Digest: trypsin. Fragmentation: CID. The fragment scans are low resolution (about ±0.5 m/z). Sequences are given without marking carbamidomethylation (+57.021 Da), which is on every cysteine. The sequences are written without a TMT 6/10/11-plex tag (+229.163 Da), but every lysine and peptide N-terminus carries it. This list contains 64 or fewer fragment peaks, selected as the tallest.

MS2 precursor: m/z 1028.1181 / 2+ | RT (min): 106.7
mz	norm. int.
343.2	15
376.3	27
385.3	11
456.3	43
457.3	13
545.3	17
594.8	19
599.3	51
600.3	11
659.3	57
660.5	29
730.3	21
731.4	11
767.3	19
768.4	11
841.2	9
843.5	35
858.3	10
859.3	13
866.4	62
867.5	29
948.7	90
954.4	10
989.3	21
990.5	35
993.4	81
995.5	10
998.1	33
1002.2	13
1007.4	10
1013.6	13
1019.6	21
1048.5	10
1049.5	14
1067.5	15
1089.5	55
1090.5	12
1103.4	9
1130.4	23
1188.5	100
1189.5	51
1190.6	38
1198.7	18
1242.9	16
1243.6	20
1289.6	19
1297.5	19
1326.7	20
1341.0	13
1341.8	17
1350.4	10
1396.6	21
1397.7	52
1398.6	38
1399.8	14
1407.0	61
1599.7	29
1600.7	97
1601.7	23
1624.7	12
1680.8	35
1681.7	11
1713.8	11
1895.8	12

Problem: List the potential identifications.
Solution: LIPTLVSIMQAPADK
Conf.: confident
Also possible: -

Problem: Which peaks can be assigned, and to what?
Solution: 343.2: b1, 376.3: y1, 456.3: b2, 457.3: b2 isotope, 545.3: y3-NH3, 659.3: y4, 730.3: y5, 731.4: y5 isotope, 767.3: b5, 768.4: b5 isotope, 858.3: y6, 866.4: b6, 867.5: b6 isotope, 989.3: y7, 1048.5: b8-H2O, 1189.5: y9, 1190.6: y9 isotope, 1396.6: b11, 1599.7: y13

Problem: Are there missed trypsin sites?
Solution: Zero missed sites.

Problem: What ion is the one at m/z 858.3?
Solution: The m/z 858.3 peak is y6, meaning the last 6 residues (QAPADK), charge 1+.